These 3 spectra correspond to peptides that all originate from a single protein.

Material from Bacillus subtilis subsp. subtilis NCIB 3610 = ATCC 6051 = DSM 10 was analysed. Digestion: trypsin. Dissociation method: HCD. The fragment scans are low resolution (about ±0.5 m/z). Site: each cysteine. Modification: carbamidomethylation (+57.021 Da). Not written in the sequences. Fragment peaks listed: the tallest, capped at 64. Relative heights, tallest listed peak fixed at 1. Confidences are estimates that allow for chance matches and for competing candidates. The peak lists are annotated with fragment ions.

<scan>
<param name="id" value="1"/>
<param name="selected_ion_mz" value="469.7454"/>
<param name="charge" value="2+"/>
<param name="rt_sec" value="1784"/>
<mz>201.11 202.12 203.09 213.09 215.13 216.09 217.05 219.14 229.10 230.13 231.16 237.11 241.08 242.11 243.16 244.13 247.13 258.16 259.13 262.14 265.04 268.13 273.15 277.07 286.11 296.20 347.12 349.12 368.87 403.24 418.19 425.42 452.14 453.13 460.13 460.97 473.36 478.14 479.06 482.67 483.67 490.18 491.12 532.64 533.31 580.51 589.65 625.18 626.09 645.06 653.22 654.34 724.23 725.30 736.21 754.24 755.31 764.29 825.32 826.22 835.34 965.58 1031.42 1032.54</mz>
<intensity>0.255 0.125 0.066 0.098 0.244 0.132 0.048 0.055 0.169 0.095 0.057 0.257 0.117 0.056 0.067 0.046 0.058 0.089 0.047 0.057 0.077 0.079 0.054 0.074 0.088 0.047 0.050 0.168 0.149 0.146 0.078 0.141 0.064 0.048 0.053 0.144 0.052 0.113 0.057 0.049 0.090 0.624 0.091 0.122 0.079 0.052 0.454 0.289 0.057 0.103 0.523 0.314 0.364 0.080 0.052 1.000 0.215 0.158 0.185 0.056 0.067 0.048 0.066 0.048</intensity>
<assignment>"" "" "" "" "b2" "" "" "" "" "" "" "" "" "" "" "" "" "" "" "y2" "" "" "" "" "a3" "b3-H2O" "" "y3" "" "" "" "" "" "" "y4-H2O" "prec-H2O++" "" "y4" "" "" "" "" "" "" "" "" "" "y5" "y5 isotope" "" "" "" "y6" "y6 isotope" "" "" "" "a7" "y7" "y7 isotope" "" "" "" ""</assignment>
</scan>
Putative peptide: LTVFESDK
Confidence: 0.99

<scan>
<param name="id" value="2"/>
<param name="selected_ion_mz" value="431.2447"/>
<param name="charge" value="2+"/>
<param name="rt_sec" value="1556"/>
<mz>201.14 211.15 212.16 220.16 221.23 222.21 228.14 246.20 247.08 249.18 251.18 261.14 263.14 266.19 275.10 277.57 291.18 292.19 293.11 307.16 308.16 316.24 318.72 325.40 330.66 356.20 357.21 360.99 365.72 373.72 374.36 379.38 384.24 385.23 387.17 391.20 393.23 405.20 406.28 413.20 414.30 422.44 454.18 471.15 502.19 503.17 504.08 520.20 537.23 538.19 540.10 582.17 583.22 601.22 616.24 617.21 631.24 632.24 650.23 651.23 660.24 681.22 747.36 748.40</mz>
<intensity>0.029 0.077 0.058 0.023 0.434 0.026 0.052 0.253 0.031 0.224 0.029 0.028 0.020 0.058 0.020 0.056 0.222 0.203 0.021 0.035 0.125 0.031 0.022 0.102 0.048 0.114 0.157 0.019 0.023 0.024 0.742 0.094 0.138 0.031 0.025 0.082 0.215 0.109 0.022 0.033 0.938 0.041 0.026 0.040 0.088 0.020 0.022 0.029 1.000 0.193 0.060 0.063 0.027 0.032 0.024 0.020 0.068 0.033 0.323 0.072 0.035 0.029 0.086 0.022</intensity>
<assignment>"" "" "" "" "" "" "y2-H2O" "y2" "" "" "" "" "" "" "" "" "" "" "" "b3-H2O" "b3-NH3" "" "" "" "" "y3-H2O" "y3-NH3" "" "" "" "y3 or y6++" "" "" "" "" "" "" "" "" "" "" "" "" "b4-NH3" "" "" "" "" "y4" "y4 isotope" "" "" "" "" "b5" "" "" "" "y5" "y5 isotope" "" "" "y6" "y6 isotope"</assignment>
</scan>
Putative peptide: NPLYQVK
Confidence: 0.99

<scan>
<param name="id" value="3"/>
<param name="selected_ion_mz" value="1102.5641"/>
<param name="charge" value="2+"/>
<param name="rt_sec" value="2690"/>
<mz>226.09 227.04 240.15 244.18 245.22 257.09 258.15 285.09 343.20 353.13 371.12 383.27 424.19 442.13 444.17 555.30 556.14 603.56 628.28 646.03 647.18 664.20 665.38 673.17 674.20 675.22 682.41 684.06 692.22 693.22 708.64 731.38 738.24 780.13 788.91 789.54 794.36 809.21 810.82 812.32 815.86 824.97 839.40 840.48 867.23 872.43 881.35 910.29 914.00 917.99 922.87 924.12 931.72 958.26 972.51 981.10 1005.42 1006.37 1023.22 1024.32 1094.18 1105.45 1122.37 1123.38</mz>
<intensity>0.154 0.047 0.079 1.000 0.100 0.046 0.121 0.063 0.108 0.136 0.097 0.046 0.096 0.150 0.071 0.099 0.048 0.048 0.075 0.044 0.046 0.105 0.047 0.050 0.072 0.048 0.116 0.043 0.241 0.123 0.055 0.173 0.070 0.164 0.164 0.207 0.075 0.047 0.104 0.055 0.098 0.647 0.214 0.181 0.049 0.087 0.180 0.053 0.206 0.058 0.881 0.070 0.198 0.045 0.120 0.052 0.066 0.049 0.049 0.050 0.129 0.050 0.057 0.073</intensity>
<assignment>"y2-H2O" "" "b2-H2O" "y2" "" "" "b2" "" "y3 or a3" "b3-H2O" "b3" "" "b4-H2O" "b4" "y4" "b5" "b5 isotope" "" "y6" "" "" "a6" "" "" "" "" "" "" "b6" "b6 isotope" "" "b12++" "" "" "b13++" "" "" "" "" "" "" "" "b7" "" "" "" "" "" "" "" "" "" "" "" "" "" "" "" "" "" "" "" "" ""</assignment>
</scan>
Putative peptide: EQLALHFPHCEVDALTVPK
Confidence: 0.99

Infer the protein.
Homoserine kinase (thrB, P04948).

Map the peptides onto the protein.
LTVFESDK (36-43), EQLALHFPHCEVDALTVPK (275-293), NPLYQVK (301-307).

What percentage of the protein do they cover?
The coverage comes to 34 of 309 residues, or 11%.